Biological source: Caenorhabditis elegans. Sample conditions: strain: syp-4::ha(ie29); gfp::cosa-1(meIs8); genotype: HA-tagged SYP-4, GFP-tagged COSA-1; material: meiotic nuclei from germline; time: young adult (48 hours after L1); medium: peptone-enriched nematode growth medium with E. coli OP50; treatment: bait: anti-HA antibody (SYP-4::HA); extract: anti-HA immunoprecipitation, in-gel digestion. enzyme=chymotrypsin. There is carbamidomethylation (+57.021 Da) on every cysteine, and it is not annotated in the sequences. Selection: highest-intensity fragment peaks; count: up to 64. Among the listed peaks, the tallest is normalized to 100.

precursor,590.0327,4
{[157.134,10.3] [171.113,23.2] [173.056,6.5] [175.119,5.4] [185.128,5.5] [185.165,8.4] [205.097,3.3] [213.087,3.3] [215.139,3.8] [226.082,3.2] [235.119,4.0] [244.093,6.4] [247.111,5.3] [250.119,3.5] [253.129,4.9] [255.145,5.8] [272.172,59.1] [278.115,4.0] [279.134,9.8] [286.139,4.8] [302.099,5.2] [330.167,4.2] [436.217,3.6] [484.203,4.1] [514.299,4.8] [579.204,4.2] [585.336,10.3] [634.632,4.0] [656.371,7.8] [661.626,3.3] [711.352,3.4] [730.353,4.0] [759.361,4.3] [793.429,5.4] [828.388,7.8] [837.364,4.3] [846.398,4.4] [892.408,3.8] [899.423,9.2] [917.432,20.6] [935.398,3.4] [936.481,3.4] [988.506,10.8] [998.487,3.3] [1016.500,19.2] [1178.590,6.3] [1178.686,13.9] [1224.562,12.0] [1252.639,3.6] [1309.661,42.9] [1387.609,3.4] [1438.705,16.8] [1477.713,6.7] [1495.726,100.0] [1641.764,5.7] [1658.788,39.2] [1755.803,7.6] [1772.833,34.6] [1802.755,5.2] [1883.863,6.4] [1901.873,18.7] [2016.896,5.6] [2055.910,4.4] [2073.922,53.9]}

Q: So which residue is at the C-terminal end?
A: Arginine (R)

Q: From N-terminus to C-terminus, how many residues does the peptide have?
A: Peptide length = 22 residues.

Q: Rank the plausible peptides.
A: VAIGDENYGEGSSREHAALEPR, probability 0.99

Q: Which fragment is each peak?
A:
- 1495.726: y14
- 272.172: y2
- 2073.922: y19
- 1309.661: y12
- 1658.788: y15
- 1772.833: y16
- 171.113: b2
- 1901.873: y17
- 1438.705: y13
- 585.336: y5
- 157.134: internal AI-CO
- 656.371: y6
- 1755.803: y16-NH3
- 1477.713: y14-H2O
- 173.056: internal GD
- 1883.863: y17-H2O
- 244.093: internal EN
- 255.145: y2-NH3
- 1641.764: y15-NH3
- 2016.896: y18
- 185.128: internal AI
- 793.429: y7
- 175.119: y1
- 302.099: internal GDE
- 514.299: y4
- 286.139: internal IGD
- 2055.910: y19-H2O
- 634.632: y17+++
- 278.115: internal NY
- 1252.639: y11
- 250.119: internal NY-CO
- 226.082: internal EN-H2O

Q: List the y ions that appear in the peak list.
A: y1, y2, y4, y5, y6, y7, y11, y12, y13, y14, y15, y16, y17, y18 and y19.